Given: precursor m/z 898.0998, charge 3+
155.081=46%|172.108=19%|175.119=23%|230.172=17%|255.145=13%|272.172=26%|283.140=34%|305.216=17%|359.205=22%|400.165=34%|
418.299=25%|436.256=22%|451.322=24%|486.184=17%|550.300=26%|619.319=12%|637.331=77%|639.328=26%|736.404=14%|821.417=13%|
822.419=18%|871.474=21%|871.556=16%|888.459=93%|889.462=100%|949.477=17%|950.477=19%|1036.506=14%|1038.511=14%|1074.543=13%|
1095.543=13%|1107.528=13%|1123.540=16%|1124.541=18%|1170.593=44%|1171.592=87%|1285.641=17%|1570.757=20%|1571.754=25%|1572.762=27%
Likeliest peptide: (tmtpro)-MNSPSQSSPGMNPGQPTSMLSPR
Estimated probability: 0.99
Alternatives: none
Modifications: a TMTpro tag on the N-terminus
Formula: C104[13C]7H183N31[15N]2O38S3
Bond coverage: 12 of 22
Protein: Nuclear receptor coactivator 2 (NCOA2, Q15596)
Position in protein: 467-489
Organism: Homo sapiens
Precursor neutral mass: 2691.278 Da
Fragment matches: {"y8 isotope": 889.462, "y8": 888.459, "b3": 637.331, "y11": 1170.593, "internal PGMN": 400.165, "internal PGQ": 283.140, "y2": 272.172, "b2": 550.300, "y1": 175.119, "b1": 436.256, "y3": 359.205, "b6 isotope": 950.477, "b8 isotope": 1124.541, "intact tag": 305.216, "b6": 949.477, "b8": 1123.540, "b7": 1036.506, "a8": 1095.543, "b5": 821.417, "y2-NH3": 255.145, "b3-H2O": 619.319}

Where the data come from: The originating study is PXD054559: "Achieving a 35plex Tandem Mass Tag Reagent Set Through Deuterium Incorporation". Organism(s): Homo sapiens. The digest was prepared with trypsin. MS2 fragmentation method: HCD.